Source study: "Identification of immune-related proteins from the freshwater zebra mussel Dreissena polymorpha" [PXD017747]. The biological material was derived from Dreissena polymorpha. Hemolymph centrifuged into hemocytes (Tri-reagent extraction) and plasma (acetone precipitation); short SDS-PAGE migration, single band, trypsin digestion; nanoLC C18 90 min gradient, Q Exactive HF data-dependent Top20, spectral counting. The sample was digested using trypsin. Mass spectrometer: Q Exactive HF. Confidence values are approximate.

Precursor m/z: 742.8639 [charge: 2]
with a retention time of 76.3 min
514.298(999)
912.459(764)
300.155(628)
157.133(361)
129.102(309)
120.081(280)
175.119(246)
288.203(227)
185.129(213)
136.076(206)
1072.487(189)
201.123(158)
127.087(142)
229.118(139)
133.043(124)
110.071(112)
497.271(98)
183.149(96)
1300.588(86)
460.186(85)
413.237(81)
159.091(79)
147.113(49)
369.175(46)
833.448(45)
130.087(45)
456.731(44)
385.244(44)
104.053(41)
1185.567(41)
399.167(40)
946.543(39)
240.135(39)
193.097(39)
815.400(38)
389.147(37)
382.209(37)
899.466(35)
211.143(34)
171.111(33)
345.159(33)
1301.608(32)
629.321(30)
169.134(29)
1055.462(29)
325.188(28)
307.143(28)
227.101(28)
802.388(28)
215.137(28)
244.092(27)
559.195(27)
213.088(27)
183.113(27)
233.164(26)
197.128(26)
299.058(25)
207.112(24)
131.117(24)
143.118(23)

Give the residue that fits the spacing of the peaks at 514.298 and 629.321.
Delta = 115.023; match: aspartate (D) (residue mass 115.027).

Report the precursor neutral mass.
The expression (m/z − 1.00728) × 2 evaluates to 1483.713 Da.

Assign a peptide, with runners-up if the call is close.
AIDLC(cam)PWDPELR 0.99

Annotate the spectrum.
m/z 133.043: imm C(cam)
m/z 157.133: a(2)
m/z 159.091: imm W
m/z 175.119: y(1)
m/z 185.129: b(2)
m/z 201.123: int ID-CO
m/z 213.088: int DP
m/z 227.101: int PE
m/z 229.118: int ID
m/z 288.203: y(2)
m/z 300.155: b(3)
m/z 385.244: a(4)
m/z 389.147: int DLC(cam)
m/z 399.167: int PWD
m/z 413.237: b(4)
m/z 456.731: y(7)^2
m/z 497.271: y(4)-NH3
m/z 514.298: y(4)
m/z 559.195: int C(cam)PWD
m/z 629.321: y(5)
m/z 815.400: y(6)
m/z 912.459: y(7)
m/z 1055.462: y(8)-NH3
m/z 1072.487: y(8)
m/z 1185.567: y(9)
m/z 1300.588: y(10)